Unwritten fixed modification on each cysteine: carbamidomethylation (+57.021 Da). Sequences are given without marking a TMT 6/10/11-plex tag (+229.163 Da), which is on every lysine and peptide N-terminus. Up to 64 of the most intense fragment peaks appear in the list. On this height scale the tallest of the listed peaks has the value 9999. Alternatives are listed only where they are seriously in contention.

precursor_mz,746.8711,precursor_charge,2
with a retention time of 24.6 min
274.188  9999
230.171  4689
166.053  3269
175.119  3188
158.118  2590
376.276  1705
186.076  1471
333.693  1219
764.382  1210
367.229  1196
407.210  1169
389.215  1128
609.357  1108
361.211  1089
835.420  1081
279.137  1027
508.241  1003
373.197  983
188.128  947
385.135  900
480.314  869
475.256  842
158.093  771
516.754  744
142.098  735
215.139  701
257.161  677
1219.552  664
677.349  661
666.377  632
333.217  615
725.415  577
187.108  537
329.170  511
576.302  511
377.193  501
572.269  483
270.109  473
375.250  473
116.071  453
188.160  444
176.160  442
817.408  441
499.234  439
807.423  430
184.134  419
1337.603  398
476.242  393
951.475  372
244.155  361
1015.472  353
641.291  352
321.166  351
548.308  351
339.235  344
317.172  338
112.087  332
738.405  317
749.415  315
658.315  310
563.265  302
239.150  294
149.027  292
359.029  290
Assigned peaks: imm. R-17 112.087; y1-17 158.093; y1 175.119; intact tag 230.171; y2-17 257.161; internal PGD 270.109; y2 274.188; a1 333.217; b1 361.211; internal PGDD 385.135; y3 389.215; b2 475.256; a3 548.308; b3 576.302; y6-17 641.291; y6 658.315; b4 677.349; b5 764.382; a6 807.423; b6-18 817.408; b6 835.420; b10 1219.552
Sequence: MNTTSAPGDDVR (confidence 99%)
Modifications: only the fixed ones; Molecular formula: C57[13C]4H102N17[15N]O23S; Intensity explained: 49%; Cleavages seen: 9 of 11; Protein match: Dedicator of cytokinesis protein 2 (Dock2, Q8C3J5); Position in protein: 1387-1398; Stretches of unproven order: P7-D9

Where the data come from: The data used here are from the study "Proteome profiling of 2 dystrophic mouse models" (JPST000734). The origin of the sample is Mus musculus. Protein digestion was performed with trypsin. Instrument: Q Exactive, HCD.